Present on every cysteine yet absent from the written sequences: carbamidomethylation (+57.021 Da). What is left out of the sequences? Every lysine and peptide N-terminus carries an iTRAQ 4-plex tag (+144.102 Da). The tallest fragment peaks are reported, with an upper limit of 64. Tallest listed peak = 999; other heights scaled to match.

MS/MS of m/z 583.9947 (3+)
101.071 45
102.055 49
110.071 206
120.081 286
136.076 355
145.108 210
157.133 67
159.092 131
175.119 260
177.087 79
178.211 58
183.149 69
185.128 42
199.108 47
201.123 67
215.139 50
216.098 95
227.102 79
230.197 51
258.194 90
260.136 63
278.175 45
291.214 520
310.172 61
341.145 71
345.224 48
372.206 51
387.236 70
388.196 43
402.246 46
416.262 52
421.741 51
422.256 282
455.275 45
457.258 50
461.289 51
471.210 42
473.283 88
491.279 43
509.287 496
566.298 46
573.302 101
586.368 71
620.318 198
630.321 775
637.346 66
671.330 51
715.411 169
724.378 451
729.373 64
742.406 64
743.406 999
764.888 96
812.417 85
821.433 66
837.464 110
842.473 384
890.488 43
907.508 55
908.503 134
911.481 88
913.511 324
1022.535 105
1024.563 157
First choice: IEGEGLVALSQSMK
Certainty: 99%
PTMs: only the fixed ones; Theoretical neutral mass: 1748.9586 Da; Mass error: +2.1 ppm; Explained intensity: 65%; Bonds covered: 12 of 13; Precursor neutral mass: 1748.962 Da; Stretches of unproven order: G3-E4
Peak annotations:
101.071 45 imm(Q)
102.055 49 imm(E)
110.071 206 none
120.081 286 none
136.076 355 none
145.108 210 cleaved tag
157.133 67 internal AL-CO
159.092 131 none
175.119 260 none
177.087 79 none
178.211 58 none
183.149 69 none
185.128 42 internal AL
199.108 47 none
201.123 67 internal LS
215.139 50 none
216.098 95 internal SQ
227.102 79 none
230.197 51 a1
258.194 90 b1
260.136 63 none
278.175 45 none
291.214 520 y1
310.172 61 y4-H2O++
341.145 71 none
345.224 48 none
372.206 51 none
387.236 70 b2
388.196 43 none
402.246 46 none
416.262 52 a3
421.741 51 none
422.256 282 y2
455.275 45 none
457.258 50 none
461.289 51 none
471.210 42 none
473.283 88 none
491.279 43 y3-H2O
509.287 496 y3
566.298 46 none
573.302 101 b4
586.368 71 none
620.318 198 y4-NH3
630.321 775 b5
637.346 66 y4
671.330 51 none
715.411 169 a6
724.378 451 y5
729.373 64 none
742.406 64 none
743.406 999 b6
764.888 96 none
812.417 85 none
821.433 66 none
837.464 110 y6
842.473 384 b7
890.488 43 y7-H2O
907.508 55 none
908.503 134 y7
911.481 88 none
913.511 324 b8
1022.535 105 none
1024.563 157 none

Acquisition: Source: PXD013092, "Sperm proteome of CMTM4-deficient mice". The sample was sourced from Mus musculus. Conditions of this sample: material: sperm; itraq mix: Cmtm4 knockout and wild type. The proteins underwent trypsin digestion. Instrument for these spectra: Q Exactive.